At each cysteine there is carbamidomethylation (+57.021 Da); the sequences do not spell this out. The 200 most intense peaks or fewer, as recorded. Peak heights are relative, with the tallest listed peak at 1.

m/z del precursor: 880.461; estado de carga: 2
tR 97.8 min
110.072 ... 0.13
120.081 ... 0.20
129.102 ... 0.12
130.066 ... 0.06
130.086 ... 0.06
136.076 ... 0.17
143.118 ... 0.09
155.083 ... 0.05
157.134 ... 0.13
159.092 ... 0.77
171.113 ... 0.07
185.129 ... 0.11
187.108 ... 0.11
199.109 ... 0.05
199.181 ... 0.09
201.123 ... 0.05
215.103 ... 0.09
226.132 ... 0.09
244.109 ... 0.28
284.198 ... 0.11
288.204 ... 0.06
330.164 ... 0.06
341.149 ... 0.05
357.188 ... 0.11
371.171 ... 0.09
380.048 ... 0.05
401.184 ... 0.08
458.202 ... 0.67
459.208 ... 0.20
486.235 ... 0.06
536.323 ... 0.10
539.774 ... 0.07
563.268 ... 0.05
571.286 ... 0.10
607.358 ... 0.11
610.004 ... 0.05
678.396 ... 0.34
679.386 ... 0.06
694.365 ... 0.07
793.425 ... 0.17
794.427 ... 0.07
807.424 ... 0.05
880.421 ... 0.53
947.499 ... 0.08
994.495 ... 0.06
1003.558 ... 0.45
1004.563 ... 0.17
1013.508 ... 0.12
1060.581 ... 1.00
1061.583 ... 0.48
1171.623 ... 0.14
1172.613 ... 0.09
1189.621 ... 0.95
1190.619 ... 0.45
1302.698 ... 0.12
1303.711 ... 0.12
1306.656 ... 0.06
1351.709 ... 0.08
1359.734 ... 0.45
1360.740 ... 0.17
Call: DVWGIEGPIDAAFTRI
Chance of being right: 99%
Alternative assignments: n/a
Mods: none; Chemical formula: C81H122N20O24; Explained intensity: 74%; Cleavages seen: 11 of 15; From protein: Vitronectin (VTN, P04004); Residues: 198-213; Taxon: Homo sapiens; Precursor neutral mass: 1758.907 Da; Cleavage: one end was not made by the enzyme; Order not fixed by the main ion series: D1-V2, P8-I9, F13-T14, R15-I16
Annotated peaks: y10+ = 1060.58, y11+ = 1189.62, immonium W = 159.09, b4+ = 458.20, y10+ M+1 = 1061.58, y13+ = 1359.73, y9+ = 1003.56, y11+ M+1 = 1190.62, y6+ = 678.40, internal WG = 244.11, b4+ M+1 = 459.21, immonium F = 120.08, y13+ M+1 = 1360.74, y7+ = 793.43, y9+ M+1 = 1004.56, y11-H2O+ = 1171.62, y12+ M+1 = 1303.71, y12+ = 1302.70, a2+ = 187.11, y5+ = 607.36, b5+ = 571.29, y4+ = 536.32, b2+ = 215.10, internal GI-CO = 143.12, b3+ = 401.18, y7+ M+1 = 794.43, internal GI = 171.11, y2+ = 288.20, internal WGIE = 486.24, internal GP = 155.08

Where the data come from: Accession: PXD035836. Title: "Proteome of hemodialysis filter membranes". The sample analysed here came from Homo sapiens. Conditions of this sample: material: hemodialysis membrane eluate; clinical group: end stage renal disease; treatment: hemodialysis; extract: chaotropic buffer elution; time: day 5; method: Orbitrap Exploris 480 with FAIMS. Cleaved with trypsin. Fragmentation by HCD.